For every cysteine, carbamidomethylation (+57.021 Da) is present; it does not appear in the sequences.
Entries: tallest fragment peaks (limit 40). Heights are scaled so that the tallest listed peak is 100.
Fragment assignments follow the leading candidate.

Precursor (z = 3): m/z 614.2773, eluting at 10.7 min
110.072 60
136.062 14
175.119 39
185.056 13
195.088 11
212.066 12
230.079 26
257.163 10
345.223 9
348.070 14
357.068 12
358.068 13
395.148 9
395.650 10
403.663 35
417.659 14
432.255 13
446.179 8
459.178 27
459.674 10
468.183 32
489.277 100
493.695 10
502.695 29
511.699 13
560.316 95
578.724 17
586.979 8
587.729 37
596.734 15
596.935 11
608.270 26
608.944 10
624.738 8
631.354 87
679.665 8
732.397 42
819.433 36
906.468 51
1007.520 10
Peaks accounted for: 175.119 is y(1) | 345.223 is y(3) | 432.255 is y(4) | 489.277 is y(5) | 560.316 is y(6) | 631.354 is y(7) | 732.397 is y(8) | 819.433 is y(9) | 906.468 is y(10) | 1007.520 is y(11) | 230.079 is b(2) | 417.659 is b(8)(2+) | 468.183 is b(9)(2+) | 511.699 is b(10)(2+) | 257.163 is y(2)-NH3 | 212.066 is b(2)-H2O | 459.178 is b(9)-H2O(2+) | 459.674 is b(9)-NH3(2+) | 502.695 is b(10)-H2O(2+) | 596.734 is b(12)-H2O(2+) | 608.270 is p-H2O(3+) | 195.088 is internal-GH | 110.072 is imm(H)
Proposed peptide: DNDGHGTHTSSTAAGSAVR (0.99)
Mass error: +0.3 ppm
Bonds covered: 11 of 18
Taxon: Oryza sativa
Order not shown by the fragments: D1-N2, D3-H8, A17-V18

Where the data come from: Source species: Oryza sativa. The sample: material: etiolated seedlings; treatment: ethylene; dose: 10 μL/L; time: 8 h ethylene, 2-day-old seedlings; extract: GFP-Trap immunoprecipitation. Protein cleavage by trypsin. Mass spectrometer: Q Exactive.